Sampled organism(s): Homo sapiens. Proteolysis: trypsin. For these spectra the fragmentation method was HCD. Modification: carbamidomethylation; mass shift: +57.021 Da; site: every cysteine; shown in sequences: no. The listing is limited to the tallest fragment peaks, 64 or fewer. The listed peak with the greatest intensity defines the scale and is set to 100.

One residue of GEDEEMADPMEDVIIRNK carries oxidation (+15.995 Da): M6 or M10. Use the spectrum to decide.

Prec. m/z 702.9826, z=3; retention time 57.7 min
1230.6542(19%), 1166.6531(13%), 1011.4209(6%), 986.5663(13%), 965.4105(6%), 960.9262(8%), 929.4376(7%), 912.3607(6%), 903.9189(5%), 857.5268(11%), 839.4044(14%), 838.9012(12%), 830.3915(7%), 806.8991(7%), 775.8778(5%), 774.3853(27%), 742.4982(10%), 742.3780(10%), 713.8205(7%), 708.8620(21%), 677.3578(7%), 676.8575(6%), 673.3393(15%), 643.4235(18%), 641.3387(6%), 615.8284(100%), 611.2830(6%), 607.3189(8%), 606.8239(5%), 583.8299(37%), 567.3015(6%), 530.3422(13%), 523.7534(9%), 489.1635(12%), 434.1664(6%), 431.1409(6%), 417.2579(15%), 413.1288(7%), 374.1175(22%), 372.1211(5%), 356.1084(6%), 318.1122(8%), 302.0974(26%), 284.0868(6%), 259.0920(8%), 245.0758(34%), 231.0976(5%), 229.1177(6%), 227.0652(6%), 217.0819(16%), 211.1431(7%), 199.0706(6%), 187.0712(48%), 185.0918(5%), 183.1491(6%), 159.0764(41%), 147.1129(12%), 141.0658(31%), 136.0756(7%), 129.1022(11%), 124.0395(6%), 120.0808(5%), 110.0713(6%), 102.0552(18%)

A fit to y10(2+) at 615.8284, y12(2+) at 708.8620 and y10 at 1230.6542 is obtained with M10 and not with M6. The modification is on M10: GEDEEMADPM[Oxidation]EDVIIRNK.

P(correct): 99%
Ion assignments:
E immonium 102.0552
y1-18 129.1022
y1 147.1129
a2 159.0764
b2 187.0712
int ED-28 217.0819
int ED-18 227.0652
int EE-28 231.0976
int ED 245.0758
int EE 259.0920
b3-18 284.0868
b3 302.0974
int MAD 318.1122
int EDE-18 356.1084
int EDE 374.1175
b4-18 413.1288
y3 417.2579
b4 431.1409
int DPM[Oxidation]E 489.1635
y4 530.3422
y9(2+) 567.3015
y10-64(2+) 583.8299
y10-18(2+) 606.8239
y10-17(2+) 607.3189
y10(2+) 615.8284
y5 643.4235
y11(2+) 673.3393
y12-64(2+) 676.8575
y12-64(2+) M+1 677.3578
y12(2+) 708.8620
y13-64(2+) 742.3780
y6 742.4982
y13(2+) 774.3853
y14-64(2+) 806.8991
y14-17(2+) 830.3915
y14(2+) 838.9012
y14(2+) M+1 839.4044
y7 857.5268
y16(2+) 960.9262
y8 986.5663
y10-64 1166.6531
y10 1230.6542